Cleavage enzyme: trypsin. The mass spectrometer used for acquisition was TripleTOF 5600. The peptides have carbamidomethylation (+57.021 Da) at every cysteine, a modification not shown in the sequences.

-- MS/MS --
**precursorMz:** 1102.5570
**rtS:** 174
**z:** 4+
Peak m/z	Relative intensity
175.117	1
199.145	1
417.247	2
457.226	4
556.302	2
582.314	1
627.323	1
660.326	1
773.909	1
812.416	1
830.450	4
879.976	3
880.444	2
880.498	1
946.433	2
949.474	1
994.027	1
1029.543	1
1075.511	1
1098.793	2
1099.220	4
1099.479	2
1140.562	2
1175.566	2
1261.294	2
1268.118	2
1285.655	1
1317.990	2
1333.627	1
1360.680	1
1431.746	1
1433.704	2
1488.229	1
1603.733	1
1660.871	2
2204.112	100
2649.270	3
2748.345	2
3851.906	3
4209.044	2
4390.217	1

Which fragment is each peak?
175.117 is y1+ +R; 417.247 is y3+ +LE; 660.326 is y5+ +QD; 1603.733 is y13+; 880.444 is y14++ +R; 1075.511 is y17++ +QYV; 1175.566 is y19++ +AE; 1268.118 is y21++ +NA; 2649.270 is y22+ +N; 2748.345 is y23+ +V; 3851.906 is y34+; 1360.680 is y36+++ +EV; 4209.044 is y37+ +E; 199.145 is b2+ +VV; 457.226 is b4+ +EE; 556.302 is b5+ +V; 627.323 is b6+ +A; 812.416 is b8+ +NA; 949.474 is b9+ +H; 1433.704 is b14+; 773.909 is b15++ +I; 830.450 is b16++ +L; 879.976 is b17++ +V; 994.027 is b19++ +NN; 1029.543 is b20++ +A; 2204.112 is parent++

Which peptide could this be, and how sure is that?
VVEEVANAHGGRVDILVNNAAEQYVRPCITEITEQDLER - 99%

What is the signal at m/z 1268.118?
At m/z 1268.118: y21++, corresponding to the last 21 residues (NAAEQYVRPCITEITEQDLER), charge 2+.

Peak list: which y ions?
y1, y3, y5, y13, y14, y17, y19, y21, y22, y23, y34, y36 and y37.